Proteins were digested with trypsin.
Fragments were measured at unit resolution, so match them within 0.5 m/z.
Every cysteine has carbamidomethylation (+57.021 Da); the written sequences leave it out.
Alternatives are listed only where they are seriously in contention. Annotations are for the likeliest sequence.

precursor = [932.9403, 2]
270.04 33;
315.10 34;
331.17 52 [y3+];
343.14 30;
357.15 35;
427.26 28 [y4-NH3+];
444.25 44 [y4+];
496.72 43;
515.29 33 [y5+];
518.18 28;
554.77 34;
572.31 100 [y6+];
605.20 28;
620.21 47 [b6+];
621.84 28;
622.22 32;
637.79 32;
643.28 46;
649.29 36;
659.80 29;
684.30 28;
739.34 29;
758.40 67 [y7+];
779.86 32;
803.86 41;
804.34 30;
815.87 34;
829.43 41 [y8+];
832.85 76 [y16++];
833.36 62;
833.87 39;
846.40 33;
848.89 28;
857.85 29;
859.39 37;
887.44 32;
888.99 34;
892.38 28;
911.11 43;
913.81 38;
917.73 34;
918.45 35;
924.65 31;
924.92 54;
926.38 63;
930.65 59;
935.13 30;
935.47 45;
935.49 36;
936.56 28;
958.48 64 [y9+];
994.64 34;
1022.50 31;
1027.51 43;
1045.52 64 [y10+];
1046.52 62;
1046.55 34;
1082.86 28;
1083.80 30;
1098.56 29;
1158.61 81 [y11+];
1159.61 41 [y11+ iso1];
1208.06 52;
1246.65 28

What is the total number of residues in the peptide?
A total of 18 residues.

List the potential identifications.
SLSDGCSLSEAWGAISPK, probability 99%

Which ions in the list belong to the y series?
y3, y4, y5, y6, y7, y8, y9, y10, y11 and y16.

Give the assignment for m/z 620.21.
Ion: b6+. m/z: 620.21. Corresponds to the first 6 residues (SLSDGC), charge 1+.

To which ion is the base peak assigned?
Peak m/z 572.31 -> y6+: the last 6 residues (GAISPK), charge 1+.